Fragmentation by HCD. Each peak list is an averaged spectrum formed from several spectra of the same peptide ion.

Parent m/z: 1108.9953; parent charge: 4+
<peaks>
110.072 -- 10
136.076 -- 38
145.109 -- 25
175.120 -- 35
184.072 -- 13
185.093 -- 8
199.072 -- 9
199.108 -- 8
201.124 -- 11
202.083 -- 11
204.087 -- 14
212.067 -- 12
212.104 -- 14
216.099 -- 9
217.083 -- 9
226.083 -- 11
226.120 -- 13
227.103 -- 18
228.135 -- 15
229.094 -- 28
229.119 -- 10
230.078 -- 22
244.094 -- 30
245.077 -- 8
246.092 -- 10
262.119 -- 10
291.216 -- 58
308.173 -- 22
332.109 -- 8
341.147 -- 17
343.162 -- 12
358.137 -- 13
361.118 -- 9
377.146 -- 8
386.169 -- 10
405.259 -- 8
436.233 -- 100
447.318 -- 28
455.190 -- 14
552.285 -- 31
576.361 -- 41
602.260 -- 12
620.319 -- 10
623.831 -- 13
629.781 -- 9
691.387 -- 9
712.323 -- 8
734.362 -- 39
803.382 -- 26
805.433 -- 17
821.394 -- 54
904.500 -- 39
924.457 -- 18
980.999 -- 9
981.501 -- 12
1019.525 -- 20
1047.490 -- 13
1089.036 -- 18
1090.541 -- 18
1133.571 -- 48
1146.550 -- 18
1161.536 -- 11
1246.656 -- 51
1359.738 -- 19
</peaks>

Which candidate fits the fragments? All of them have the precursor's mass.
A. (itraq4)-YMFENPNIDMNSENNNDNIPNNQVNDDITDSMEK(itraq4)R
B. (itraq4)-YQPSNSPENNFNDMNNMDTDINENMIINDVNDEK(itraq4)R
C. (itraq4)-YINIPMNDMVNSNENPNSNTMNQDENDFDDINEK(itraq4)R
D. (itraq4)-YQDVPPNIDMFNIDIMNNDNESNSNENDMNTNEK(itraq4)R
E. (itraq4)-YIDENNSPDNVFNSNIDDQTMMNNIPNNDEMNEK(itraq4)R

Best fit: B

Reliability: 99%
Ions assigned:
| m/z | ion |
|---|---|
| 175.120 | y1 |
| 447.318 | y2 |
| 576.361 | y3 |
| 691.387 | y4 |
| 805.433 | y5 |
| 904.500 | y6 |
| 1019.525 | y7 |
| 1133.571 | y8 |
| 1246.656 | y9 |
| 623.831 | y9++ |
| 1359.738 | y10 |
| 924.457 | y14++ |
| 980.999 | y15++ |
| 1089.036 | y17++ |
| 1146.550 | y18++ |
| 308.173 | b1 |
| 436.233 | b2 |
| 620.319 | b4 |
| 734.362 | b5 |
| 821.394 | b6 |
| 1047.490 | b8 |
| 1161.536 | b9 |
| 803.382 | b6-H2O |
| 184.072 | SN-H2O internal |
| 185.093 | PS internal |
| 199.072 | DT-H2O internal |
| 199.108 | PE-CO internal |
| 201.124 | DI-CO internal |
| 202.083 | SN internal |
| 216.099 | EN-CO internal |
| 217.083 | DT internal |
| 226.083 | EN-H2O internal |
| 226.120 | QP internal |
| 227.103 | PE internal |
| 228.135 | IN internal |
| 229.094 | NN internal |
| 229.119 | DI internal |
| 230.078 | ND internal |
| 244.094 | EN internal |
| 245.077 | DE internal |
| 246.092 | MN internal |
| 262.119 | NF internal |
| 332.109 | DTD internal |
| 341.147 | PEN internal |
| 343.162 | DIN internal |
| 358.137 | ENN internal |
| 361.118 | NDM internal |
| 377.146 | FND internal |
| 386.169 | PSNS internal |
| 455.190 | PENN internal |
| 602.260 | PENNF internal |
| 136.076 | Y immonium |
| 145.109 | intact tag |
| 981.501 | y15++ isotope |